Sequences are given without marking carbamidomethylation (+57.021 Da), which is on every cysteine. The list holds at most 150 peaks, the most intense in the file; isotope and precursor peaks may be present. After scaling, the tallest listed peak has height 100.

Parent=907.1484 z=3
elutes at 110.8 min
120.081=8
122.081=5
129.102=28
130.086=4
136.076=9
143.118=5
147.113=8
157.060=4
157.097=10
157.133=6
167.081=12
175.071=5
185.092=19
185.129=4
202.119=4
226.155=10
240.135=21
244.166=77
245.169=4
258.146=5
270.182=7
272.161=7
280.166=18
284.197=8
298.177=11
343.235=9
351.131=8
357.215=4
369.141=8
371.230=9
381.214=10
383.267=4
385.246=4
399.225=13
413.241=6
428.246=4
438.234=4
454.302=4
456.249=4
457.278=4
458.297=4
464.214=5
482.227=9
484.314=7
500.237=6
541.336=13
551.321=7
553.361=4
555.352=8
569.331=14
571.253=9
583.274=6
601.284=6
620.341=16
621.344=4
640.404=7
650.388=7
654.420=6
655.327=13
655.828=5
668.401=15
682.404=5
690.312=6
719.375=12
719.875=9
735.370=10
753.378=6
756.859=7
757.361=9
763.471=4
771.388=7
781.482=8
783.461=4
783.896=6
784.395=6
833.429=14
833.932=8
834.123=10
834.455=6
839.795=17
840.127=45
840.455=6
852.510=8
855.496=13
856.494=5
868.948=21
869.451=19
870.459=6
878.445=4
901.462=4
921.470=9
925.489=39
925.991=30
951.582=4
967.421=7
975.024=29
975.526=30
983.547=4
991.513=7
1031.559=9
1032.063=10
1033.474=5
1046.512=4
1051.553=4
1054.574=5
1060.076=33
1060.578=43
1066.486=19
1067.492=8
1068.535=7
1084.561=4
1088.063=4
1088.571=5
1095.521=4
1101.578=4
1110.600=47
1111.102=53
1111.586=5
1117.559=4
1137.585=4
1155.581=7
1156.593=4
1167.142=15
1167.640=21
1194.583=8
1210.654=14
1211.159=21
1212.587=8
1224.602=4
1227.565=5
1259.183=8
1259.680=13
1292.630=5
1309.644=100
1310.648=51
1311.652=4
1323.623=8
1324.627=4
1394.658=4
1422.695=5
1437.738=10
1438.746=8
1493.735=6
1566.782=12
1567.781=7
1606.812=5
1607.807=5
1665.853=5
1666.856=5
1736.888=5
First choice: N(deam)SPSLTGLVLAVEKPGSFSVDYNVPK - 0.98
Mods: deamidation on N1
Elemental formula: C123H195N29O40
Precursor error: +4.3 ppm
Explained intensity: 77%
Bond coverage: 22 of 25
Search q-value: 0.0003
Protein match: Outer envelope pore protein 24, chloroplastic (OEP24, O49929)
Location: 41-66
Stretches of unproven order: N1-S2, G16-S17, S19-V20
Matched peaks: 120.08 (imm(F)) | 129.10 (y1-18) | 130.09 (y1-17) | 136.08 (imm(Y)) | 147.11 (y1) | 157.10 (internal SP-28) | 157.13 (internal LA-28) | 167.08 (internal SP-18) | 175.07 (a2) | 185.09 (internal SP) | 185.13 (internal LA) | 226.16 (y2-18) | 240.14 (internal EK-18) | 244.17 (y2) | 245.17 (y2 isotope) | 258.15 (internal EK) | 270.18 (internal GLV) | 272.16 (internal LTG) | 280.17 (internal PSL-18) | 284.20 (internal VLA) | 298.18 (internal PSL) | 343.24 (y3) | 357.22 (internal VEK) | 369.14 (b4-18) | 371.23 (internal TGLV) | 383.27 (internal GLVL) | 385.25 (internal LTGL) | 399.23 (internal PSLT) | 413.24 (internal LAVE) | 456.25 (internal PSLTG) | 457.28 (y4) | 482.23 (b5-18) | 500.24 (b5) | 569.33 (internal PSLTGL) | 583.27 (b6-18) | 601.28 (b6) | 620.34 (y5) | 621.34 (y5 isotope) | 655.33 (y12^2) | 655.83 (y12^2 isotope) | 719.38 (y13^2) | 719.88 (y13^2 isotope) | 735.37 (y6) | 753.38 (b8-18) | 771.39 (b8) | 783.90 (y14^2) | 784.40 (y14^2 isotope) | 833.43 (y15^2) | 833.93 (y15^2 isotope) | 839.80 (y24^3) | 840.13 (y24^3 isotope) | 840.46 (y24^3 2nd isotope) | 868.95 (y16^2) | 869.45 (y16^2 isotope) | 901.46 (precursor-17^3) | 921.47 (y8) | 925.49 (y17^2) | 925.99 (y17^2 isotope) | 975.02 (y18^2) | 975.53 (y18^2 isotope) | 983.55 (b10) | 1031.56 (y19^2) | 1032.06 (y19^2 isotope) | 1054.57 (b11) | 1060.08 (y20^2) | 1060.58 (y20^2 isotope) | 1068.54 (y9) | 1110.60 (y21^2) | 1111.10 (y21^2 isotope) | 1167.14 (y22^2) | 1167.64 (y22^2 isotope) | 1194.58 (y11-18) | 1210.65 (y23^2) | 1211.16 (y23^2 isotope) | 1212.59 (y11) | 1259.18 (y24^2) | 1259.68 (y24^2 isotope) | 1292.63 (y12-17) | 1309.64 (y12) | 1310.65 (y12 isotope) | 1311.65 (y12 2nd isotope) | 1437.74 (y13) | 1438.75 (y13 isotope) | 1566.78 (y14) | 1567.78 (y14 isotope) | 1665.85 (y15) | 1666.86 (y15 isotope) | 1736.89 (y16)

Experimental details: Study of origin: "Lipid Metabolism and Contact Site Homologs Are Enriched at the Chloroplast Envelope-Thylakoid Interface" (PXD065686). Derived from Lathyrus oleraceus. Sample details: material: chloroplast membrane fraction; extract: sucrose gradient membrane fraction, in-gel tryptic digest. The digesting enzyme was trypsin. These spectra were measured on Orbitrap Eclipse.